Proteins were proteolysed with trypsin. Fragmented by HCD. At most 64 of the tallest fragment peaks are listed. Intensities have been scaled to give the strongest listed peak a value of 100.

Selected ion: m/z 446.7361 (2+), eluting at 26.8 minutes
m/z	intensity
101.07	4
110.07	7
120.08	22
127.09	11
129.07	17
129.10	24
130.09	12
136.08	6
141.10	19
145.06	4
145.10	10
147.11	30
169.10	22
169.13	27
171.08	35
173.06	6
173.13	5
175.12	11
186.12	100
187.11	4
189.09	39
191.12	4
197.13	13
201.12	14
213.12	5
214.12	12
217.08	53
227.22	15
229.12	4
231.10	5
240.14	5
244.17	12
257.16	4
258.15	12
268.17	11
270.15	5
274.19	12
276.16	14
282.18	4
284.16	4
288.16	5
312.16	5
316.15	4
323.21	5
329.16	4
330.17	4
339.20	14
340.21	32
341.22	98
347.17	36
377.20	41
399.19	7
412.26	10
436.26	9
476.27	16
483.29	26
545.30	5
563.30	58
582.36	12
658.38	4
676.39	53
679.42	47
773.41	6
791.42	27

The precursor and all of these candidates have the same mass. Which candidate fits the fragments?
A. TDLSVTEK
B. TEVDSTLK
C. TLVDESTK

A, i.e. TDLSVTEK.

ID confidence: 99%
Annotated peaks:
- 147.11: y1
- 276.16: y2
- 377.20: y3
- 476.27: y4
- 563.30: y5
- 676.39: y6
- 791.42: y7
- 217.08: b2
- 330.17: b3
- 129.10: y1-H2O
- 130.09: y1-NH3
- 258.15: y2-H2O
- 545.30: y5-H2O
- 658.38: y6-H2O
- 773.41: y7-H2O
- 312.16: b3-H2O
- 399.19: b4-H2O
- 189.09: a2
- 270.15: int(SVT-H2O)
- 288.16: int(SVT)
- 316.15: int(DLS)